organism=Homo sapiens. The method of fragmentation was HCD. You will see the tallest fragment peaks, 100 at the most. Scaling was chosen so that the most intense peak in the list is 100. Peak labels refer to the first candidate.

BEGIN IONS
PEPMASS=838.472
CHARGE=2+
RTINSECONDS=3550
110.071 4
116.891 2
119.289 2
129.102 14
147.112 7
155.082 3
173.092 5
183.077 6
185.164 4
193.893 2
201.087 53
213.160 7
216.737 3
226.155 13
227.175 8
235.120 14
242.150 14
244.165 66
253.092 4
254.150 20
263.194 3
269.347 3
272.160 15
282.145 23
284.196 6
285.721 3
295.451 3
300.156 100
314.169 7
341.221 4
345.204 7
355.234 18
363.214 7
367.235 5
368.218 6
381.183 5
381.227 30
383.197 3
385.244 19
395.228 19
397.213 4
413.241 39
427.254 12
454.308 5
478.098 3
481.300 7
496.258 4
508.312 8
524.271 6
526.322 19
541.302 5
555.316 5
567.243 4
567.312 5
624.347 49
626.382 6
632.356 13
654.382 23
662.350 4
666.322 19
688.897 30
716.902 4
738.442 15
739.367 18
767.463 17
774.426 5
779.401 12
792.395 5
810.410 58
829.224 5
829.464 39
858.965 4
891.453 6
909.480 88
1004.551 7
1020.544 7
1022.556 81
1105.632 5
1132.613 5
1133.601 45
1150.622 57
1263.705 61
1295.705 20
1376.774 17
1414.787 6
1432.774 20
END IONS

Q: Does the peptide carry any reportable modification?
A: None to report.

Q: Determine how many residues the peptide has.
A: 15 residues long.

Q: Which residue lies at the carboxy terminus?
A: Lysine (K).

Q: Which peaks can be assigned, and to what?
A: 110.071 H immonium | 129.102 y1-H2O | 147.112 y1 | 173.092 a2 | 183.077 b2-H2O | 185.164 int VL-CO | 201.087 b2 | 213.160 int VL | 226.155 y2-H2O | 227.175 int LL | 235.120 int HP | 242.150 int LQ | 244.165 y2 | 253.092 int DH | 272.160 a3 | 282.145 b3-H2O | 284.196 int AVL | 300.156 b3 | 341.221 int QLV | 355.234 int LLQ | 363.214 y3-H2O | 381.227 y3 | 385.244 a4 | 395.228 b4-H2O | 413.241 b4 | 496.258 y4 | 508.312 b5-H2O | 526.322 b5 | 624.347 y5 | 632.356 y11(2+) | 654.382 b6 | 688.897 y12(2+) | 716.902 b13(2+) | 738.442 y13(2+) | 739.367 y6 | 767.463 b7 | 792.395 y7-H2O | 810.410 y7 | 829.464 prec-H2O(2+) | 909.480 y8 | 1004.551 y9-H2O | 1022.556 y9 | 1132.613 y10-H2O | 1133.601 y10-NH3 | 1150.622 y10 | 1263.705 y11 | 1295.705 b12 | 1376.774 y12 | 1414.787 b13-H2O | 1432.774 b13

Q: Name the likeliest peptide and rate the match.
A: EAVLLQLVADKDHPK - high, 99%

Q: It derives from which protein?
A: Isochorismatase domain-containing protein 1 (ISOC1, Q96CN7), residues 263 to 277.

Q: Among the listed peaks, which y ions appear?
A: y1, y2, y3, y4, y5, y6, y7, y8, y9, y10, y11, y12 and y13.

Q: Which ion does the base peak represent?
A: The annotation at m/z 300.156 is b3, which stands for the first 3 residues (EAV), charge 1+.

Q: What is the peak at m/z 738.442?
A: m/z 738.442 corresponds to y13(2+), i.e. the last 13 residues (VLLQLVADKDHPK), charge 2+.